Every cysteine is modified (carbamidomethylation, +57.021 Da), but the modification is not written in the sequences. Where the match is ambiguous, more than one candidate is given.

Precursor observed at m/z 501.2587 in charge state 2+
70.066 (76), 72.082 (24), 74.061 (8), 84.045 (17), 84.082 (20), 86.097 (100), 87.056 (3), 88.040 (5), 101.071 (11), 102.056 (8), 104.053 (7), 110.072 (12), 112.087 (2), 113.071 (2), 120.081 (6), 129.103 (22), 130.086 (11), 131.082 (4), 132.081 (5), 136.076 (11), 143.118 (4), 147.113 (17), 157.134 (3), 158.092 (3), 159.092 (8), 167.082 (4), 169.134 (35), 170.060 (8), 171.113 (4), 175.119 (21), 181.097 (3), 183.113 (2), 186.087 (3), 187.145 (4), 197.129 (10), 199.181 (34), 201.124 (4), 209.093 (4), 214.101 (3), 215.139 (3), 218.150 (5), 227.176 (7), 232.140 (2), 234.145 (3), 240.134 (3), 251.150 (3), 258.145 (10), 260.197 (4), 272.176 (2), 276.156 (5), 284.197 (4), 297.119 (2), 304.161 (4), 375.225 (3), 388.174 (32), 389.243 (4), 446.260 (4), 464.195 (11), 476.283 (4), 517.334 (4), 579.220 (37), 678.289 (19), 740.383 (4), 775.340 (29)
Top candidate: LLPVDCER (prob. 0.99)
Modified residues: only the fixed ones
Theoretical neutral mass: 1000.5012 Da
Error: +1.7 ppm
Bonds covered: 6 of 7
Protein's organism: Mus musculus
Precursor neutral mass: 1000.503 Da
Interpreted peaks: P immonium (70.066), V immonium (72.082), E-H2O immonium (84.045), L/I immonium (86.097), D immonium (88.040), E immonium (102.056), R-NH3 immonium (112.087), y_1-NH3 (158.092), int PV-CO (169.134), y_1 (175.119), int PV (197.129), a_2 (199.181), b_2 (227.176), y_2 (304.161), y_6++ (388.174), y_3 (464.195), y_4 (579.220), y_5 (678.289), y_6 (775.340)

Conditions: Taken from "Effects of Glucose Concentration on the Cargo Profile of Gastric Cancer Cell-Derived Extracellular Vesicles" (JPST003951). Organism(s): Mus musculus. Sample conditions: strain: GAN-KP gastric cancer cells; material: extracellular vesicles from conditioned medium. The digestion used trypsin. Spectrometer: Q Exactive.